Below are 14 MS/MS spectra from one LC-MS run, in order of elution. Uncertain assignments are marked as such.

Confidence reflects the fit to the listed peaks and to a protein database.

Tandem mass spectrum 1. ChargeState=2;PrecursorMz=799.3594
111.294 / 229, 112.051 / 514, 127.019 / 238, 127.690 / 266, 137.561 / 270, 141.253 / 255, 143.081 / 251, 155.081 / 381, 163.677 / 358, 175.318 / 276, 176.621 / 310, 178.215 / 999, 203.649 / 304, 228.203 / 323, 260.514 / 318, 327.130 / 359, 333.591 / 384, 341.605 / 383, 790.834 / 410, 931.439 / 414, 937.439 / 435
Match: no reliable match

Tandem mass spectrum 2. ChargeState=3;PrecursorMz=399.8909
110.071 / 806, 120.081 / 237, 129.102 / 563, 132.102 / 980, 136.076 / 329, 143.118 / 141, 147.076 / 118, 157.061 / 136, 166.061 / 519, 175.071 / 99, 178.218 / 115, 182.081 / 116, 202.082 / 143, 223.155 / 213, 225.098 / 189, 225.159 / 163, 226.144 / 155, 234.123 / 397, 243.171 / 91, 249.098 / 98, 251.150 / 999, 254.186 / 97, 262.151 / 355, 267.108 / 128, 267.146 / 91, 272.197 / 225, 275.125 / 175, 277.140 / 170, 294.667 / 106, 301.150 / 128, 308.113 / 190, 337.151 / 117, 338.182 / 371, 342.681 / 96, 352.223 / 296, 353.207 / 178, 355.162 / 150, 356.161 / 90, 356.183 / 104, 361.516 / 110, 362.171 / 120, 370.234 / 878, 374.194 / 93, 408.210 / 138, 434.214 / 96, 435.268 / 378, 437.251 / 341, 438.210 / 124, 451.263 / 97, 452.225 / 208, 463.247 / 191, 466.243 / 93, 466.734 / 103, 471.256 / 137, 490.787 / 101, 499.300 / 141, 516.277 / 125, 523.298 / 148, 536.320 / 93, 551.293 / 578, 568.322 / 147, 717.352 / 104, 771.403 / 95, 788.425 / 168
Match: IHSNVKSSNVL [0.90]
Identified fragments:
b2	251.15
y1	132.10
imm H	110.07
b5	551.29
b3	338.18
a2	223.16
b4	452.23
a5	523.30
internal SNV	301.15
internal HSNV	438.21
b4-H2O	434.21
b5-H2O^2	267.15

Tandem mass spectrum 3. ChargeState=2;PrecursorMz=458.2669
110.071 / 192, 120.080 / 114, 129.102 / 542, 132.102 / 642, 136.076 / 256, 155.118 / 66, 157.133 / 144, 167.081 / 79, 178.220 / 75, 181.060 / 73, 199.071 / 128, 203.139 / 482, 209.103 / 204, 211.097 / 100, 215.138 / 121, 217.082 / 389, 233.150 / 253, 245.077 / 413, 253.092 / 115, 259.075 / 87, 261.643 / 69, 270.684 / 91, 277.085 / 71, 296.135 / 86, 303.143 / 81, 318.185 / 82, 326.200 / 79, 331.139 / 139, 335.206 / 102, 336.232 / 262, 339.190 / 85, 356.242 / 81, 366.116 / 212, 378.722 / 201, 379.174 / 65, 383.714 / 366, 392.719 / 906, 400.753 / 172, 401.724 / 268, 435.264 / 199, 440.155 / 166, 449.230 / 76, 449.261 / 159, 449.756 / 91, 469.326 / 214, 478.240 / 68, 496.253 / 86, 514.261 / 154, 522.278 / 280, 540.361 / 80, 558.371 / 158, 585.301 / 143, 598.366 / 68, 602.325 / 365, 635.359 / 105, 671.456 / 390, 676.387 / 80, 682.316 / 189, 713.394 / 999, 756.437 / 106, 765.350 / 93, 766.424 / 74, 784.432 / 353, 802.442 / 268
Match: DELRAKAL [0.95]
Identified fragments:
b6	713.39
b7^2	392.72
y1	132.10
y2	203.14
b2	245.08
y6	671.46
a2	217.08
b7-H2O^2	383.71
b7	784.43
y6^2	336.23
internal LRAK	469.33
y7^2	400.75
precursor-H2O^2	449.26
y5	558.37
b4	514.26
b5	585.30
a7	756.44
precursor-NH3^2	449.76
b4-H2O	496.25
internal RAK	356.24
b7-H2O	766.42

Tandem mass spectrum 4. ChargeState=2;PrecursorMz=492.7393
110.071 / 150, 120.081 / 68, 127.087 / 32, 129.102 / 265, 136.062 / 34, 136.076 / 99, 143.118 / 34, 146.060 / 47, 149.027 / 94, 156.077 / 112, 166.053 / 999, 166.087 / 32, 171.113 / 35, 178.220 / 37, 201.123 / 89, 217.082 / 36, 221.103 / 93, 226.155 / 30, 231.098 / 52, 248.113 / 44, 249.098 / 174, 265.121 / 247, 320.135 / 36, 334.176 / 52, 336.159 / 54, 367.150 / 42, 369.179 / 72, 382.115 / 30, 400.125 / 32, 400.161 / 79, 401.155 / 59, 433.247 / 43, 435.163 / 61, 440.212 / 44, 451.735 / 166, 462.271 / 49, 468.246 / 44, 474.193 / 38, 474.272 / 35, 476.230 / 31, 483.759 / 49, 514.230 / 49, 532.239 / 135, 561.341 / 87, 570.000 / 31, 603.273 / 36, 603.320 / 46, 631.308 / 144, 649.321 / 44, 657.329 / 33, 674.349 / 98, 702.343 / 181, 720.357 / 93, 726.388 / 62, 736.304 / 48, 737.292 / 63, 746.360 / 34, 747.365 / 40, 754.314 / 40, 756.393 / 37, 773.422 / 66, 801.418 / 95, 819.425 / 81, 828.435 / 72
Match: EEKYVAVM[Oxidation] [0.90]
Identified fragments:
y1	166.05
y2	265.12
b6-H2O	702.34
b5-H2O	631.31
b4-H2O	532.24
imm Y	136.08
b7-H2O	801.42
b6	720.36
y2-CH4SO	201.12
b7	819.43
b3-H2O	369.18
y6	726.39
y3	336.16
a2	231.10
internal YVA	334.18
internal KYVA	462.27
b5	649.32
internal YVAV	433.25
internal VA	171.11
internal VA-CO	143.12

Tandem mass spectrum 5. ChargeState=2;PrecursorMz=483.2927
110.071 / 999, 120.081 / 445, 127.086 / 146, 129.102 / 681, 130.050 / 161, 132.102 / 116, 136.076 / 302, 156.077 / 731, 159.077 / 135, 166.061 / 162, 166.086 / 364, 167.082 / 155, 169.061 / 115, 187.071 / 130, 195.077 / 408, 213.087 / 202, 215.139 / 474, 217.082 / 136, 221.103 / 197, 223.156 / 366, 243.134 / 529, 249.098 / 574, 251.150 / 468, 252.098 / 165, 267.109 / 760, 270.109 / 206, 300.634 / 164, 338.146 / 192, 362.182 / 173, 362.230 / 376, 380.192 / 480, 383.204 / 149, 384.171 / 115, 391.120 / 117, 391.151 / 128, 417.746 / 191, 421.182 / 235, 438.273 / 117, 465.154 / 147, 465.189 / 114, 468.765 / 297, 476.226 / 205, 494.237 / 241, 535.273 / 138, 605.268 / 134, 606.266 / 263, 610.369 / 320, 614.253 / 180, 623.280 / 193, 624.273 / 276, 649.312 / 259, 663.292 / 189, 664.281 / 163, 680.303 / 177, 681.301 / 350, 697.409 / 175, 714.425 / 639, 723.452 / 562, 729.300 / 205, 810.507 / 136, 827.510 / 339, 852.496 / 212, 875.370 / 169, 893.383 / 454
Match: IELKVVQH [0.90]
Identified fragments:
imm H	110.07
y2-NH3	267.11
y1	156.08
y6	723.45
b2	243.13
a2	215.14
y6^2	362.23
y5	610.37
y7	852.50
y7-H2O^2	417.75
y3	383.20
b7	810.51

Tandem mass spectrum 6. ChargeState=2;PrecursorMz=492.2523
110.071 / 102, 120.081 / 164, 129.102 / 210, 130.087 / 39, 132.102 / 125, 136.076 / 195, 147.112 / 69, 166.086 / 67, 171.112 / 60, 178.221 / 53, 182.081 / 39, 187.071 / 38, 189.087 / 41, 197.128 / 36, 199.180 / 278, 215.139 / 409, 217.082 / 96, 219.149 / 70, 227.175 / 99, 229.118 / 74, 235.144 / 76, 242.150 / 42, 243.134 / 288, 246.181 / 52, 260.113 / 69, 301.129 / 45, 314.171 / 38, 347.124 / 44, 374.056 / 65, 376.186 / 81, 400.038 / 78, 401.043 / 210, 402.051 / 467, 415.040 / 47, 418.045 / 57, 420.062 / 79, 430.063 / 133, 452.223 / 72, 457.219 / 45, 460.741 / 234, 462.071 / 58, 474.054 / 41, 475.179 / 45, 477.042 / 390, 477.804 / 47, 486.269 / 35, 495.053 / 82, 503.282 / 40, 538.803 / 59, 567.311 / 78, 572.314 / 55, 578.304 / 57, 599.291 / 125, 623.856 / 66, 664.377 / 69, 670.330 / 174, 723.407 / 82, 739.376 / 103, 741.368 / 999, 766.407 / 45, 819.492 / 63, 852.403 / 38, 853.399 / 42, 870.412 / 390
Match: IEAAFRNY [0.98]
Identified fragments:
y6	741.37
a2	215.14
y7	870.41
b2	243.13
imm Y	136.08
y5	670.33
imm F	120.08
y4	599.29
y3	452.22
y7-H2O M+1	853.40
y1	182.08
y7-H2O	852.40
b3	314.17

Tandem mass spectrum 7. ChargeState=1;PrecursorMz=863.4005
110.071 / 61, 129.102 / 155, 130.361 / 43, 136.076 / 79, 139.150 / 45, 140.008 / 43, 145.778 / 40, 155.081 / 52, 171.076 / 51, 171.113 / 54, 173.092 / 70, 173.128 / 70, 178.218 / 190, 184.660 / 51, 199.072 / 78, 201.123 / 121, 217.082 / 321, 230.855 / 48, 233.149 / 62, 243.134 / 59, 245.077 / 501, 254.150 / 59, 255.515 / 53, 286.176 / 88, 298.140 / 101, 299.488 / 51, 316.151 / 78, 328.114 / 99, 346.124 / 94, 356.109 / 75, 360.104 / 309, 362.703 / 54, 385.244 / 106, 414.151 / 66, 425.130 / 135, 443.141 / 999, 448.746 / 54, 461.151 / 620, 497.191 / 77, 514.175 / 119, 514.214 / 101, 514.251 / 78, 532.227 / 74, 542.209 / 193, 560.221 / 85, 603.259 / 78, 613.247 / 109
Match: DEDTVATL [0.95]
Identified fragments:
b4-H2O	443.14
b4	461.15
b2	245.08
a2	217.08
b3	360.10
b5-H2O	542.21
internal TV	201.12
b6-H2O	613.25
y4-H2O	385.24
internal DTV-H2O	298.14
internal EDT-H2O	328.11
internal EDT	346.12
y3-H2O	286.18
b5	560.22
internal DTV	316.15
a5	532.23
internal AT	173.09
internal TV-CO	173.13
y2	233.15
internal VA	171.11
internal AT-H2O	155.08

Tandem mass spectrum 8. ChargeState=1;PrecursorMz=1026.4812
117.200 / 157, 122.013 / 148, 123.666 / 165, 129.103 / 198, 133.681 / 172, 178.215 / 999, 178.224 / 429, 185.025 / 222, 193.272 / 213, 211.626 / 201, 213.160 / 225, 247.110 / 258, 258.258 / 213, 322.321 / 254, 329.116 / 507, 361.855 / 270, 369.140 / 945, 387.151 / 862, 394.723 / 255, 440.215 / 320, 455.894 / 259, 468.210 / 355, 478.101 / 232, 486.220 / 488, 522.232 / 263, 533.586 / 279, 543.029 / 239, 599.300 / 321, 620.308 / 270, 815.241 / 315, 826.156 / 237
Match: EEQVLVM[Oxidation]Y [0.95]
Identified fragments:
b3	387.15
y2	329.12
b4	486.22
b4-H2O	468.21
b5	599.30

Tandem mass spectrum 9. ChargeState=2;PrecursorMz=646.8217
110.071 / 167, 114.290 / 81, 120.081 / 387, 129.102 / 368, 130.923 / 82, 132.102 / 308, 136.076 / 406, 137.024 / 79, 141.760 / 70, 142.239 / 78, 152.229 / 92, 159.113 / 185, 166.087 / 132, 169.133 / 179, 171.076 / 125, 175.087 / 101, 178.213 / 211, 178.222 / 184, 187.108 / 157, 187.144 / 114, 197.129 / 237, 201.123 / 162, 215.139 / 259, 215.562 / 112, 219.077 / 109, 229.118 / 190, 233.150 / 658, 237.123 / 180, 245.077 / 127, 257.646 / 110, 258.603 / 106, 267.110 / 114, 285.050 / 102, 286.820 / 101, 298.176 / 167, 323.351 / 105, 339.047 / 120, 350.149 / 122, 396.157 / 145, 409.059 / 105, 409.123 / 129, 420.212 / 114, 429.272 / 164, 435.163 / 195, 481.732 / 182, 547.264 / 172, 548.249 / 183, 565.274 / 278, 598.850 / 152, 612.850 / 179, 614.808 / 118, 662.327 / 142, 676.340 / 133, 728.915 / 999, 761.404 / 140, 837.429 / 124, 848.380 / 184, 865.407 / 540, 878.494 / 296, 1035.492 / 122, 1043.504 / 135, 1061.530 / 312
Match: no confident match

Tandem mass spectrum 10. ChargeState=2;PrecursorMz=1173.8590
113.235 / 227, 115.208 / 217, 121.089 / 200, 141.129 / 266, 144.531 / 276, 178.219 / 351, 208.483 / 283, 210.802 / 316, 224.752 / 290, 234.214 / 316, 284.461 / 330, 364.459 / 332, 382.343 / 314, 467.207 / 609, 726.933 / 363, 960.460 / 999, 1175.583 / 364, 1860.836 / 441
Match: no confident match

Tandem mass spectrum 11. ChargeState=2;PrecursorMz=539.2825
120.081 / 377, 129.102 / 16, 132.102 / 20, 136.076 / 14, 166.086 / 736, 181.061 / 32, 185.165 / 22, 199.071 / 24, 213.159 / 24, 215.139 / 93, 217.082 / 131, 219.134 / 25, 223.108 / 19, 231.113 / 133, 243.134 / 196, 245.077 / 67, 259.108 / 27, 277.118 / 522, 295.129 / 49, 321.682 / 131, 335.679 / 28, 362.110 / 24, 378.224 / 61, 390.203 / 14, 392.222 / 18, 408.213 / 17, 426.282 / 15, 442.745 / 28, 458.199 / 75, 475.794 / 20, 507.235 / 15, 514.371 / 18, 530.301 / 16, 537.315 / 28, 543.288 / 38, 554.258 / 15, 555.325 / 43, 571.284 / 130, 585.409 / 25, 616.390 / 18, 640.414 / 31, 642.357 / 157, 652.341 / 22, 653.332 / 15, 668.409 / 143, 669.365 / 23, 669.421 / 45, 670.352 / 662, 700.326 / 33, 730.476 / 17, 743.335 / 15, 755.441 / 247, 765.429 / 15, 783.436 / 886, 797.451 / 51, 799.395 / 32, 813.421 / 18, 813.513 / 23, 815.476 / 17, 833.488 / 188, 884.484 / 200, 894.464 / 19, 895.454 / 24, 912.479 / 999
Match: DEGRLVLEF [0.90]
Identified fragments:
b8	912.48
b7	783.44
y1	166.09
b6	670.35
y2-H2O	277.12
imm F	120.08
a7	755.44
a8	884.48
internal LE	243.13
y7	833.49
a6	642.36
a2	217.08
b5	571.28
internal LE-CO	215.14
b4	458.20
b2	245.08
y2	295.13
a5	543.29
b6^2	335.68
internal LV	213.16
b8-NH3	895.45
b6-H2O	652.34
internal LV-CO	185.17
b8-H2O	894.46
b7^2	392.22
y7-H2O	815.48
y3	408.21
b5-NH3	554.26
b7-H2O	765.43
internal GRLV	426.28
b6-NH3	653.33
y3-H2O	390.20

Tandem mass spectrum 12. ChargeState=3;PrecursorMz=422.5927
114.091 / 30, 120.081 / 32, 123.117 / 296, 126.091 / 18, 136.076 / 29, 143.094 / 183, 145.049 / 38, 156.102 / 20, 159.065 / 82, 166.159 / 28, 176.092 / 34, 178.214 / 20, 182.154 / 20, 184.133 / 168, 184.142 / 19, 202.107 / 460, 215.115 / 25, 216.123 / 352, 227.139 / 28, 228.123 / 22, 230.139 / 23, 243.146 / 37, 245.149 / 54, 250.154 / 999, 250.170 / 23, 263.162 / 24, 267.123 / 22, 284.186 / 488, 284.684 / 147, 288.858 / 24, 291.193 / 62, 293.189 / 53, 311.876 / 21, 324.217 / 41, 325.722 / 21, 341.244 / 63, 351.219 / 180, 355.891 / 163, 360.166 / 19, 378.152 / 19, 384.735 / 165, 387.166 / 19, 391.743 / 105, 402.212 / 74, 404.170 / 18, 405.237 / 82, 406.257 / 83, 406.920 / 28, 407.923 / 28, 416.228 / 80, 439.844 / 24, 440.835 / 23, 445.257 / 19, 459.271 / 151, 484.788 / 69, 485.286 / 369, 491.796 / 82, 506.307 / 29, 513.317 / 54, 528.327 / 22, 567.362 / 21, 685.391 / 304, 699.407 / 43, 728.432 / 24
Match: no confident match

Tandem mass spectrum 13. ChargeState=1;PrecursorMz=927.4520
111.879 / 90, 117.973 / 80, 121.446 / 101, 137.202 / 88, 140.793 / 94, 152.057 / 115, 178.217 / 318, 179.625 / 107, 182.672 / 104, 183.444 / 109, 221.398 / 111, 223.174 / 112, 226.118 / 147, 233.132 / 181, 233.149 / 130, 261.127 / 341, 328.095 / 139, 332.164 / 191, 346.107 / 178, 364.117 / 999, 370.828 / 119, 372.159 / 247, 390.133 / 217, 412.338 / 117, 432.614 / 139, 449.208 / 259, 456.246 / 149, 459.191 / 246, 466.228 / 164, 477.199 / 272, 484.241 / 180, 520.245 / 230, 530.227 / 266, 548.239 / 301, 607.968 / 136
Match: SEM[Oxidation]LAFTL [0.90]
Identified fragments:
b3	364.12
b5	548.24
b4	477.20
b5-H2O	530.23
a4	449.21
b4-H2O	459.19
a5	520.25
internal M[Oxidation]LA	332.16
b5-CH4SO	484.24
y2	233.15

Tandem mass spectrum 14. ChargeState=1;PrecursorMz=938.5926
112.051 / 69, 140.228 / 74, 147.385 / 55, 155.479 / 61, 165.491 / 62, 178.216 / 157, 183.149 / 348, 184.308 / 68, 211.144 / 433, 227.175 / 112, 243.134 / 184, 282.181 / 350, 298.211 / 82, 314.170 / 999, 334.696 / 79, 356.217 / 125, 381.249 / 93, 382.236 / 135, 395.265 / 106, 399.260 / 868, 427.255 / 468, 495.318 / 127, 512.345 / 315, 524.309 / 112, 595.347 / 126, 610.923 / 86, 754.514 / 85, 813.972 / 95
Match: LEAILPLAV [0.90]
Identified fragments:
b3	314.17
y4	399.26
b4	427.26
internal LP	211.14
internal PLA	282.18
internal LP-CO	183.15
y5	512.35
b2	243.13
internal IL	227.18
internal AILP	395.27
y4-H2O	381.25
internal AIL	298.21

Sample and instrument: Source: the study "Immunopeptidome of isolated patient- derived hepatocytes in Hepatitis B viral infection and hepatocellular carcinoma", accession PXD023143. Taxon: Homo sapiens. Conditions of this sample: extract: HLA-I bound peptides (immunoprecipitation). The samples were not digested with a protease. Instrument and fragmentation method: Orbitrap Fusion Lumos, HCD.